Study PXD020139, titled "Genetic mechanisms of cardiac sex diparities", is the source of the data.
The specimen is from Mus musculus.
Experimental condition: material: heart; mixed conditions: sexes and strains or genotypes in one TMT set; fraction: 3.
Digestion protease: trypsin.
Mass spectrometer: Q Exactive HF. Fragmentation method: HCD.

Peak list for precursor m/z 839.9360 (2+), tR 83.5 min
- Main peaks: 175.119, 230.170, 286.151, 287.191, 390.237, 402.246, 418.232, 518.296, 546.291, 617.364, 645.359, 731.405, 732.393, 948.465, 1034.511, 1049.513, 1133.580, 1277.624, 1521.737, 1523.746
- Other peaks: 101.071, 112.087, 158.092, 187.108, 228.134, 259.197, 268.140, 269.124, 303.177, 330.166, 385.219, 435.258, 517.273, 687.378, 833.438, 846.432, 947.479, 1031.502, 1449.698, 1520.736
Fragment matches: 175.119 = y1 +R; 303.177 = y2 +Q; 402.246 = y3 +V; 517.273 = y4 +D; 731.405 = y6 +TL; 846.432 = y7 +D; 947.479 = y8 +T; 1034.511 = y9 +S; 1133.580 = y10 +V; 287.191 = b1 +[TMT6plex]-G; 418.232 = b2 +M; 546.291 = b3 +Q; 645.359 = b4 +V; 732.393 = b5 +S; 833.438 = b6 +T; 948.465 = b7 +D; 1049.513 = b8 +T; 1277.624 = b10 +LD; 158.092 = y1-NH3; 286.151 = y2-NH3; 385.219 = y3-NH3; 1031.502 = b8-H2O; 259.197 = a1; 390.237 = a2; 518.296 = a3; 617.364 = a4; 187.108 = internal-VS; 228.134 = internal-QV; 330.166 = internal-DTL; 101.071 = Q immonium; 112.087 = R-NH3 immonium; 230.170 = intact tag
First choice: [TMT6plex]-GMQVSTDTLDVQR
Estimated probability: 0.99
PTMs: a TMT 6/10/11-plex tag on the N-terminus | Formula: C66[13C]4H120N19[15N]O25S | Share of listed intensity explained: 89% | Cleavages seen: 12 of 12 | Neutral mass: 1677.857 Da | Order not shown by the fragments: none